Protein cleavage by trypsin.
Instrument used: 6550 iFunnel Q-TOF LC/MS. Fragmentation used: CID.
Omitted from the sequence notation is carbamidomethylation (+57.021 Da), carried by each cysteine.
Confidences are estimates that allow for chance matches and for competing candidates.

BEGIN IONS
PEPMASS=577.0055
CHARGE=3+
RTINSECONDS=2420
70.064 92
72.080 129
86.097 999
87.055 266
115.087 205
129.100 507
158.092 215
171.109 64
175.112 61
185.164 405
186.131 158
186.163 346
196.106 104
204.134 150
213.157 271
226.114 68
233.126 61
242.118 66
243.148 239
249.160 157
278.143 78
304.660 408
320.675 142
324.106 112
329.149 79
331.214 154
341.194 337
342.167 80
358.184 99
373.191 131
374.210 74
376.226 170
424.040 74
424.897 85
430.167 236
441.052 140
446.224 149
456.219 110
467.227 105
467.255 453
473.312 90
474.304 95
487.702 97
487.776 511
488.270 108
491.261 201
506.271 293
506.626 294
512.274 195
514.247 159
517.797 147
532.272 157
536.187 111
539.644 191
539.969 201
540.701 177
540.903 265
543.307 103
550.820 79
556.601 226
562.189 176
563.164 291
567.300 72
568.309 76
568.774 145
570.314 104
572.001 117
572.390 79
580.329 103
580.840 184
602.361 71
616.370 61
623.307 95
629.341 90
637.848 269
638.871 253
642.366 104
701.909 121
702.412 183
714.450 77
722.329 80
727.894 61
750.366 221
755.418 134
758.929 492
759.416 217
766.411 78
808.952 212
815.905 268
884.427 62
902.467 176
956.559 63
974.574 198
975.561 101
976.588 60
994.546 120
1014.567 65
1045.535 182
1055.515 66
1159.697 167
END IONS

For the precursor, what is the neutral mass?
Neutral mass = 3 × (m/z − 1.00728) = 1727.995 Da.

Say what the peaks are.
473.312  y4
714.450  y6 +IQ
974.574  y8 +PY
1159.697  y10 +GK
637.848  y11(2+) +D
701.909  y12(2+) +K
758.929  y13(2+) +N
213.157  b2 +IV
570.314  b5 +NKD
629.341  y11-NH3(2+)
185.164  a2
374.210  PYI internal
70.064  imm P
72.080  imm V
86.097  imm L/I
87.055  imm N
702.412  y12(2+) 13C

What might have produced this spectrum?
{"IVNKDGKPYIQVNIK": 0.99}